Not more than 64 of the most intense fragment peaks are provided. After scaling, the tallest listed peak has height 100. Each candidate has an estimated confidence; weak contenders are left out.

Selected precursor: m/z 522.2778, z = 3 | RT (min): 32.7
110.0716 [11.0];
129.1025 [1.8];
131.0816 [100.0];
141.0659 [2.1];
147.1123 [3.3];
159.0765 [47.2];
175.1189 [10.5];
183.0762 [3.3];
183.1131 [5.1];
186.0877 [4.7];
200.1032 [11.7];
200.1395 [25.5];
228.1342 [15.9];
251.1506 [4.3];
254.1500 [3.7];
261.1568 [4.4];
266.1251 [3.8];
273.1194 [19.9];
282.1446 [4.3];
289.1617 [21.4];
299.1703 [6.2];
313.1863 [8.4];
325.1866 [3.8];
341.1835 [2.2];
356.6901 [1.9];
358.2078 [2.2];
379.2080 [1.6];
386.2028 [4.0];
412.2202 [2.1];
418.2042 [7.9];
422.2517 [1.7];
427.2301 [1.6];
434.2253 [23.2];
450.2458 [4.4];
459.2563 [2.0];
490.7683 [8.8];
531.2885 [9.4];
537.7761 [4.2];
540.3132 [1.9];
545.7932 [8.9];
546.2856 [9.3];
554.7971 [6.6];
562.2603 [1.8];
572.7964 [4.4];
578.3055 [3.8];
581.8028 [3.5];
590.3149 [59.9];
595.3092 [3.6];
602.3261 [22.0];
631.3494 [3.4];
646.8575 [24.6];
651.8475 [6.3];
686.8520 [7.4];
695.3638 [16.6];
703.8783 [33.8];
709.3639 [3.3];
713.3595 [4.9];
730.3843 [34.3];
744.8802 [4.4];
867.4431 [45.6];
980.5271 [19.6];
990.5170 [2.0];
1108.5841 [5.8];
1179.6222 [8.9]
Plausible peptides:
  SANLAQLHQALENR (confidence 0.99)
PTMs: none
Chemical formula: C65H109N23O22
Theoretical neutral mass: 1563.8118 Da
Matched intensity: 90%
Cleavages seen: 12 of 13
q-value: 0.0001
Observed mass: 1563.812 Da
Explained peaks: {"y1": 175.1189, "y2": 289.1617, "y3": 418.2042, "y4": 531.2885, "y5": 602.3261, "y6": 730.3843, "y7": 867.4431, "y7++": 434.2253, "y8": 980.5271, "y8++": 490.7683, "y9": 1108.5841, "y9++": 554.7971, "y10": 1179.6222, "y10++": 590.3149, "y11++": 646.8575, "y12++": 703.8783, "b2": 159.0765, "b3": 273.1194, "b4": 386.2028, "y6-NH3": 713.3595, "y6-H2O++": 356.6901, "y9-H2O++": 545.7932, "y9-NH3++": 546.2856, "y10-NH3++": 581.8028, "y12-NH3++": 695.3638, "b2-H2O": 141.0659, "b13-H2O++": 686.8520, "a2": 131.0816, "a4": 358.2078, "int AN": 186.0877, "int AQ": 200.1032, "int NL-CO": 200.1395, "int NL": 228.1342, "int LH": 251.1506, "int HQ": 266.1251, "int ANL": 299.1703, "int LAQ": 313.1863, "int QLH": 379.2080, "int NLAQ": 427.2301, "int AQLH": 450.2458, "Imm-H": 110.0716}

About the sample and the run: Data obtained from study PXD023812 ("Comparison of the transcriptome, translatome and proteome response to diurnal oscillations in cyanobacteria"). The sample was obtained from Synechocystis sp. PCC 6803 substr. GT-I. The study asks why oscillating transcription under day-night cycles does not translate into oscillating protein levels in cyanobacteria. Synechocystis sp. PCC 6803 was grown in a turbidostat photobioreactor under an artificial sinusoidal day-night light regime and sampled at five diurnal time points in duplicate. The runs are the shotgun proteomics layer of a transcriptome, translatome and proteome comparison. The sample: strain: PCC 6803 substrain GT-I; material: cells; medium: BG-11; setting: turbidostat photobioreactor, artificial day-night light regime, 7% CO2. The digestion used trypsin. The mass spectrometer used was Q Exactive HF, with HCD as the fragmentation method.